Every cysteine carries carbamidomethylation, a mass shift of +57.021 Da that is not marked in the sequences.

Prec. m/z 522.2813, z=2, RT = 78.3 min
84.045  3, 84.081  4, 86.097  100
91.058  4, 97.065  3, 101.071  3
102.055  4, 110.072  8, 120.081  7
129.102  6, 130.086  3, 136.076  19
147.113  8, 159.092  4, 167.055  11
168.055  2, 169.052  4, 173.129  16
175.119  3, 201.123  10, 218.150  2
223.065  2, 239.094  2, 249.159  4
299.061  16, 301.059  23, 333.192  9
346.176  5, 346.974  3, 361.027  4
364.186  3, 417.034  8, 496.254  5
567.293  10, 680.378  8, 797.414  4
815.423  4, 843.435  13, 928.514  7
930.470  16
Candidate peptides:
  LSYLAYWK, probability 99%
PTMs: none
Mass error: -0.7 ppm
Share of listed intensity explained: 64%
Cleavages seen: 7 of 7
Protein: Histone acetyltransferase KAT6B (KAT6B, Q8WYB5)
Observed mass: 1042.548 Da
Interpreted peaks: {"K-NH3 immonium": 84.08, "L/I immonium": 86.10, "y1-H2O+": 129.10, "y1-NH3+": 130.09, "Y immonium": 136.08, "y1+": 147.11, "W immonium": 159.09, "a2+": 173.13, "b2+": 201.12, "y2+": 333.19, "b3-H2O+": 346.18, "b3+": 364.19, "y3+": 496.25, "y4+": 567.29, "y5+": 680.38, "y6+": 843.44, "y7+": 930.47}

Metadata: The sample was prepared from Homo sapiens. Conditions of this sample: strain: U2OS; treatment: hydroxyurea; time: 2 h; extract: His10-SUMO-2 conjugate purification (denaturing). Enzyme: trypsin. Acquired with HCD fragmentation.